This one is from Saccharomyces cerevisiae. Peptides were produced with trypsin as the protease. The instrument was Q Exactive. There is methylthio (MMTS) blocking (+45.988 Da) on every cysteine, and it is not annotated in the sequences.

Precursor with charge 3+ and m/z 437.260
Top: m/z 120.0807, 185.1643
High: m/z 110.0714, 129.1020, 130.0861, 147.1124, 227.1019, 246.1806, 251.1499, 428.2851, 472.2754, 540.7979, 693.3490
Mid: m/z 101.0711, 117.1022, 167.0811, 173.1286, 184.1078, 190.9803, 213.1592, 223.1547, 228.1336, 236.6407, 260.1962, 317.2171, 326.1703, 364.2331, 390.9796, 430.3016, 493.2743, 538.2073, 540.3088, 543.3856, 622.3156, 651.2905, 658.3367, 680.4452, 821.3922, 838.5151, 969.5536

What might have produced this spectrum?
IVQMGTHILGIK - 99%

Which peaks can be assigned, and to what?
[(147.1124, "y(1)"), (260.1962, "y(2)"), (317.2171, "y(3)"), (430.3016, "y(4)"), (543.3856, "y(5)"), (680.4452, "y(6)"), (838.5151, "y(8)"), (969.5536, "y(9)"), (213.1592, "b(2)"), (129.1020, "y(1)-H2O"), (130.0861, "y(1)-NH3"), (540.3088, "y(10)-H2O^2+"), (540.7979, "y(10)-NH3^2+"), (185.1643, "a(2)"), (101.0711, "immonium Q"), (110.0714, "immonium H")]
Probably mixed in: LHLEEAFPEVK [z=3] - y(2) 246.1806, b(2) 251.1499, b(3) 364.2331, y(4) 472.2754, b(4) 493.2743, b(5) 622.3156